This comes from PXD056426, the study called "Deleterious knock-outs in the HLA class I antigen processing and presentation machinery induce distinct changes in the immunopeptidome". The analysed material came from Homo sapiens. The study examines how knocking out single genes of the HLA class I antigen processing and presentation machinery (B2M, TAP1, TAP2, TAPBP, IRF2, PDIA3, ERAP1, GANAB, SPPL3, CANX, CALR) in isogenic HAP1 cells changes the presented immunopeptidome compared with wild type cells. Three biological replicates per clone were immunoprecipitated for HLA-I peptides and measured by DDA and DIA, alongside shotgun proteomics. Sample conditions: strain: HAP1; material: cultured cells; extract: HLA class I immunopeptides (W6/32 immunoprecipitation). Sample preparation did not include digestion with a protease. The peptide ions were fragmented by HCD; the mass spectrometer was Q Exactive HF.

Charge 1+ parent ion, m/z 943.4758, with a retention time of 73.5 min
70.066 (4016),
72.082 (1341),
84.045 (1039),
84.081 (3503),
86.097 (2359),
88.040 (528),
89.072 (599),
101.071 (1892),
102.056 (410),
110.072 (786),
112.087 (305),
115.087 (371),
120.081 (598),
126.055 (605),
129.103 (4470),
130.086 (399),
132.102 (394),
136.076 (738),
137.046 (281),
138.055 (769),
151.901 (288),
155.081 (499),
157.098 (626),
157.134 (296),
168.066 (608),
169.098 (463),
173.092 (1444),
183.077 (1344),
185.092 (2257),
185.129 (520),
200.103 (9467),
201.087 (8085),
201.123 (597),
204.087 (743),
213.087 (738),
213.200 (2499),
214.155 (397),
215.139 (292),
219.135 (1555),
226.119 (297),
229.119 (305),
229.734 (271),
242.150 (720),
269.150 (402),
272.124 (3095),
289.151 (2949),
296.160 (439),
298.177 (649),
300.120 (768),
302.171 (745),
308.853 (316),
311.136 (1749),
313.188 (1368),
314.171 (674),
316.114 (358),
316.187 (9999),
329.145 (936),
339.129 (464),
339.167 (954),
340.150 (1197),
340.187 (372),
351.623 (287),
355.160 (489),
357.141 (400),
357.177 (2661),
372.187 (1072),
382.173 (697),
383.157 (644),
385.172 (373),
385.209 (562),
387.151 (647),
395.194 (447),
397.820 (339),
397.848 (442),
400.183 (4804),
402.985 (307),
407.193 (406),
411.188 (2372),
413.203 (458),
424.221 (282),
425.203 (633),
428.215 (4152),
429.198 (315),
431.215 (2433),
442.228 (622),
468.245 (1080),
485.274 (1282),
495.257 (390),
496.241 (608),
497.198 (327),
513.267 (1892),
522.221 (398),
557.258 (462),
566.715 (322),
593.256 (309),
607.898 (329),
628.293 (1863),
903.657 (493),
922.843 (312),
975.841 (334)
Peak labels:
132.102	y(1) +L
219.135	y(2) +S
316.187	y(3) +P
431.215	y(4) +D
201.087	b(2) +AE
272.124	b(3) +A
400.183	b(4) +Q
513.267	b(5) +L
628.293	b(6) +D
201.123	y(2)-H2O
298.177	y(3)-H2O
413.203	y(4)-H2O
382.173	b(4)-H2O
383.157	b(4)-NH3
495.257	b(5)-H2O
496.241	b(5)-NH3
173.092	a(2)
372.187	a(4)
485.274	a(5)
300.120	DPS internal
311.136	EAQ-H2O internal
313.188	AQL internal
329.145	EAQ internal
357.177	QLD internal
428.215	AQLD internal
442.228	EAQL internal
70.066	imm. P
84.045	imm. E-H2O
86.097	imm. L/I
88.040	imm. D
101.071	imm. Q
102.056	imm. E
Likeliest peptide: AEAQLDPSL 99%
Modified residues: none
Molecular formula: C40H66N10O16
Bond coverage: 7 of 8
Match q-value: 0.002
Species: Homo sapiens
Neutral mass: 942.469 Da
Order not fixed by the main ion series: A1-E2